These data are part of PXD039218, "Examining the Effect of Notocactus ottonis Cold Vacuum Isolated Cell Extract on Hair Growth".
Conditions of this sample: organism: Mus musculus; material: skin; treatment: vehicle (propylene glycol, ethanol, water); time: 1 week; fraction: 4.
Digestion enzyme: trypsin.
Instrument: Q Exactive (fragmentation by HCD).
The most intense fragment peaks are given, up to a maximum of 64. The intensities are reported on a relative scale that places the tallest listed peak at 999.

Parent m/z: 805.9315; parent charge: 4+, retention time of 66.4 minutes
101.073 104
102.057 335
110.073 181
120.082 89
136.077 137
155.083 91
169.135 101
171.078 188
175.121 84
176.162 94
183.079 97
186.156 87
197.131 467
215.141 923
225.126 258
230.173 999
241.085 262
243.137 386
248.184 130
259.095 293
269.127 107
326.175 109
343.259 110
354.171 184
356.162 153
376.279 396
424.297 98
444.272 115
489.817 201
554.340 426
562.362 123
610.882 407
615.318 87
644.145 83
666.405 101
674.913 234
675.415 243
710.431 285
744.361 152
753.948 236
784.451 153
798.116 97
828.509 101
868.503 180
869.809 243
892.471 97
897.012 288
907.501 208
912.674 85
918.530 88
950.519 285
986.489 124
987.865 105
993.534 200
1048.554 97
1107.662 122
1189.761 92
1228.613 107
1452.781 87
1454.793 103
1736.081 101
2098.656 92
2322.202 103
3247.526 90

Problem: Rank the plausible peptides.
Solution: ELEEISERLEEAGGATSAQIEMNK[TMT6plex]K[TMT6plex] (almost certain)

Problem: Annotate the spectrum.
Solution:
ion	m/z
cleaved tag	230.17
a2	215.14
y5²⁺	554.34
y6²⁺	610.88
y1	376.28
b2	243.14
a1	102.06
int(EE)	259.10
y13²⁺	897.01
y22³⁺	950.52
y8²⁺	710.43
int(EE-H2O)	241.09
b2-H2O	225.13
y20³⁺	869.81
y7²⁺ 13C	675.42
y9²⁺	753.95
y7²⁺	674.91
y21³⁺	907.50
y4²⁺	489.82
y23³⁺	993.53
b3-H2O	354.17
y12²⁺	868.50
b8	986.49
y5	1107.66
b10	1228.61
Imm-Q	101.07
y7-NH3²⁺	666.41
y3²⁺	424.30

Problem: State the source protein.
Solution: Myosin-2 (Myh2, G3UW82, Mus musculus), residues 1149 to 1173 (other genes whose proteins hold it: 2).

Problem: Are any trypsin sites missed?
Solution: 2; cleavage was missed after R8 and K24.

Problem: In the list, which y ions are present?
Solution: y1, y3, y4, y5, y6, y7, y8, y9, y12, y13, y20, y21, y22 and y23.

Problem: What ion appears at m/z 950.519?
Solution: Ion: y22³⁺. m/z: 950.519. Corresponds to the last 22 residues (EISERLEEAGGATSAQIEMNKK), charge 3+.